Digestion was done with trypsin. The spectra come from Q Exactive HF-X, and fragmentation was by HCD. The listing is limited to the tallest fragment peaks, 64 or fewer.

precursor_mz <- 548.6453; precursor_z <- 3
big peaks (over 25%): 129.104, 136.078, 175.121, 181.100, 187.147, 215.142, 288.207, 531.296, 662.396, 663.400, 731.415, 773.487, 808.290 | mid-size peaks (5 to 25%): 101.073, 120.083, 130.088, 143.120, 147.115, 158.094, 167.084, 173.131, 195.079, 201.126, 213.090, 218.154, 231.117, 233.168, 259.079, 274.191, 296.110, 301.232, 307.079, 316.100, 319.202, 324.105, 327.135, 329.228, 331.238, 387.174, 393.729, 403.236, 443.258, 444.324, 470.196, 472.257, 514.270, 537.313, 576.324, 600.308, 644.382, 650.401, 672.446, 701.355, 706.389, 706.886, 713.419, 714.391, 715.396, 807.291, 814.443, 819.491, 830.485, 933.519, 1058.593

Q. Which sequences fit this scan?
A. TIQDKDLVSIQEVR
Certainty: very strong

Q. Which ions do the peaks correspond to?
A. {"175.121": "y1", "274.191": "y2", "403.236": "y3", "531.296": "y4", "644.382": "y5", "731.415": "y6", "830.485": "y7", "1058.593": "y9", "715.396": "y12++", "215.142": "b2", "701.355": "b6", "814.443": "b7", "158.094": "y1-NH3", "514.270": "y4-NH3", "714.391": "y6-NH3", "706.389": "y12-H2O++", "706.886": "y12-NH3++", "187.147": "a2", "173.131": "int SI-CO", "201.126": "int SI", "101.073": "immonium Q"}